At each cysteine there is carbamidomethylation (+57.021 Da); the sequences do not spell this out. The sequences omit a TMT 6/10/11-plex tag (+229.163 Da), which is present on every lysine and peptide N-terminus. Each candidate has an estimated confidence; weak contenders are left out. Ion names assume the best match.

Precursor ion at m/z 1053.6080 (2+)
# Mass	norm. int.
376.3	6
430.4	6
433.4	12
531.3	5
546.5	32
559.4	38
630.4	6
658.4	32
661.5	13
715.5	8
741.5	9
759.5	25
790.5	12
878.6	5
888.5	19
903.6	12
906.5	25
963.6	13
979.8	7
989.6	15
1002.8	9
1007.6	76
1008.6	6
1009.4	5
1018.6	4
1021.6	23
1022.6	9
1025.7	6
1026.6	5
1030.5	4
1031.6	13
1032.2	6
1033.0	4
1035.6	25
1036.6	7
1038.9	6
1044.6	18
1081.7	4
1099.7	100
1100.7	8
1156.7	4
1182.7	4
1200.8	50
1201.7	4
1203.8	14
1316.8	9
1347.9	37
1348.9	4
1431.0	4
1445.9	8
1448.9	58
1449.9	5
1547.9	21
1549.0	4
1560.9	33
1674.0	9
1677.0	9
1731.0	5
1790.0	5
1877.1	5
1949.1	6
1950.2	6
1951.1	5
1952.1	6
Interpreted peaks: 376.3 y(1); 433.4 y(2); 546.5 y(3); 661.5 y(4); 790.5 y(5); 903.6 y(6); 1002.8 y(7); 1099.7 y(8); 1200.8 y(9); 1347.9 y(10); 1448.9 y(11); 1547.9 y(12); 1677.0 y(13); 1790.0 y(14); 430.4 b(2); 559.4 b(3); 658.4 b(4); 759.5 b(5); 906.5 b(6); 1007.6 b(7); 1203.8 b(9); 1316.8 b(10); 1445.9 b(11); 1560.9 b(12); 1674.0 b(13); 1731.0 b(14); 1081.7 y(8)-18; 1182.7 y(9)-18; 1431.0 y(11)-18; 741.5 b(5)-18; 888.5 b(6)-18; 989.6 b(7)-18; 531.3 a(3); 630.4 a(4); 878.6 a(6); 1044.6 precursor-18(2+); 1008.6 b(7) isotope; 1100.7 y(8) isotope; 1201.7 y(9) isotope; 1348.9 y(10) isotope; 1449.9 y(11) isotope; 1549.0 y(12) isotope
Putative peptide: SLEVTFTPVIEDIGK
Certainty: 99%
Mods: only the fixed ones | Chemical formula: C91[13C]8H162N18[15N]2O29 | Theoretical neutral mass: 2105.2026 Da | Matched intensity: 82% | Bonds covered: 14 of 14 | Order not fixed by the main ion series: none

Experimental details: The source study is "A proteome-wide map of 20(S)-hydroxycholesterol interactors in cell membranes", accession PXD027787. Organism(s): Mus musculus. A biotinylated, photoreactive chemoproteomics probe mimicking the osteogenic oxysterol 20(S)-hydroxycholesterol was used to map its protein interactors in membranes of living mouse fibroblasts. Probe pulldowns with competition by 20(S)-hydroxycholesterol and related sterols were quantified by TMT multiplexing or label-free analysis. Biotinylated probe pulldowns from NIH3T3 cell lysates; on-bead reduction, alkylation and trypsin digestion; C18 stage-tip desalting; TMT6/TMT10 labelling or label-free; Orbitrap Eclipse with real-time search and Q Exactive HF. Sample details: strain: NIH3T3; material: cell lysate; extract: biotinylated 20(S)-hydroxycholesterol probe pulldown; method: TMT6plex labelling, real-time search. Proteins were subjected to digestion with trypsin. Fragmentation method: CID. Expect fragment mass errors of up to 0.5 m/z.